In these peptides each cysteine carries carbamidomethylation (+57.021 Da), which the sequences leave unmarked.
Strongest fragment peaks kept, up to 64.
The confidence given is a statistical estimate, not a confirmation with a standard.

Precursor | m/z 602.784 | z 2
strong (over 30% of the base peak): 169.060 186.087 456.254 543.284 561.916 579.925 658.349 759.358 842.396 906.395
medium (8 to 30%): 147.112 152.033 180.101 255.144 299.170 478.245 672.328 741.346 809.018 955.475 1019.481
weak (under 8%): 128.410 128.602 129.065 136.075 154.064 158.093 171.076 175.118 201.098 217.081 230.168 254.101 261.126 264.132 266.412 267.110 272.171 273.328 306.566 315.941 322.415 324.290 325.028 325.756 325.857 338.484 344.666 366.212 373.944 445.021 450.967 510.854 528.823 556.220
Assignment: GQIM(+15.99)SESPSPR
Est. probability: 99%
Modifications: oxidation on M4 | Formula: C48H81N15O19S | Monoisotopic mass: 1203.5554 Da | Intensity explained: 60% | Bonds covered: 8 of 10 | Source protein: Cell wall integrity and stress response component 4 (WSC4, P38739) | Protein positions: 494-504 | Neutral mass: 1203.553 Da | Residues the ladder does not order: G1-Q2, P8-S9
Interpreted peaks:
158.093  a2+
169.060  b2-NH3+
175.118  y1+
186.087  b2+
217.081  internal-SE
255.144  y2-NH3+
261.126  internal-IM(+15.99)
272.171  y2+
299.170  b3+
456.254  y4+
543.284  y5+
672.328  y6+
741.346  y7-H2O+
759.358  y7+
842.396  y8-CH4SO+
906.395  y8+
955.475  y9-CH4SO+
1019.481  y9+

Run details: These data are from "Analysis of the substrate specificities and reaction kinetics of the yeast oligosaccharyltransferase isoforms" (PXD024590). Organism of origin: Saccharomyces cerevisiae. Experimental condition: strain: BY4742 derivative; material: purified oligosaccharyltransferase complex; genotype: OST3 complex only (ost6 deletion, OST3 overexpression, OST4-1D4 tag); extract: tryptic peptides, EndoH deglycosylated. Proteins were proteolysed with trypsin. Spectra were acquired by HCD fragmentation; the instrument was Q Exactive.